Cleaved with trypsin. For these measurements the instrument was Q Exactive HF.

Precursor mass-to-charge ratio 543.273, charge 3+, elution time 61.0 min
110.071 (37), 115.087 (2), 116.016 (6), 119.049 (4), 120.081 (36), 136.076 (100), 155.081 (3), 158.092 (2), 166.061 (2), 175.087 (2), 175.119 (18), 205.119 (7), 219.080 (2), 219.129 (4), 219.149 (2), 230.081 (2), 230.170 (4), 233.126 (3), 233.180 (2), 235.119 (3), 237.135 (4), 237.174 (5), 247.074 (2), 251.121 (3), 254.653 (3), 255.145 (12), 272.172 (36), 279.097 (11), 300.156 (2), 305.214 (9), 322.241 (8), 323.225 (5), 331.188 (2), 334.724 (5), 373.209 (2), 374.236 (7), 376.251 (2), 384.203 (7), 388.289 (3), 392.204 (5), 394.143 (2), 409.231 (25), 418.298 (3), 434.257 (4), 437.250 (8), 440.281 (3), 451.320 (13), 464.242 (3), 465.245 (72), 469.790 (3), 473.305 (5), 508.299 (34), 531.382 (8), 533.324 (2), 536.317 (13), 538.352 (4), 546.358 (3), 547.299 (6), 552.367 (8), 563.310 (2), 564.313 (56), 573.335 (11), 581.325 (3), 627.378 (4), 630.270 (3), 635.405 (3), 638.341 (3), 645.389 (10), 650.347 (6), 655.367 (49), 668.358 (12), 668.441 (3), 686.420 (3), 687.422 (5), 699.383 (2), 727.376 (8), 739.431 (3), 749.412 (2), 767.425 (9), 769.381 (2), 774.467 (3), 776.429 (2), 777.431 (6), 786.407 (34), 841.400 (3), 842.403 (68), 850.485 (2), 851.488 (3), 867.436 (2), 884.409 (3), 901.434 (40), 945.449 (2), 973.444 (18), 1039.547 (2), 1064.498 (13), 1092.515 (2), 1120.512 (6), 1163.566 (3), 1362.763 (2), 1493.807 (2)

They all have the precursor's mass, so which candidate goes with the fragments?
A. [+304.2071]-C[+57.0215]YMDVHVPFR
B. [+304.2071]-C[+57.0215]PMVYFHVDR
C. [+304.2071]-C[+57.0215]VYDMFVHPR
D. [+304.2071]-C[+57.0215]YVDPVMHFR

C ([+304.2071]-C[+57.0215]VYDMFVHPR).

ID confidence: 0.99
Identified fragments: 175.119: y1+, 272.172: y2+, 409.231: y3+, 205.119: y3++, 508.299: y4+, 254.653: y4++, 655.367: y5+, 786.407: y6+, 901.434: y7+, 1064.498: y8+, 1163.566: y9+, 465.245: b1+, 564.313: b2+, 727.376: b3+, 842.403: b4+, 973.444: b5+, 1120.512: b6+, 158.092: y1-NH3+, 255.145: y2-NH3+, 392.204: y3-NH3+, 638.341: y5-NH3+, 769.381: y6-NH3+, 884.409: y7-NH3+, 437.250: a1+, 536.317: a2+, 699.383: a3+, 945.449: a5+, 1092.515: a6+, 219.080: int. DM-CO, 235.119: int. HP, 237.135: int. VH, 247.074: int. DM, 279.097: int. YD, 384.203: int. FVH, 394.143: int. DMF, 110.071: immonium H, 120.081: immonium F, 136.076: immonium Y, 305.214: intact tag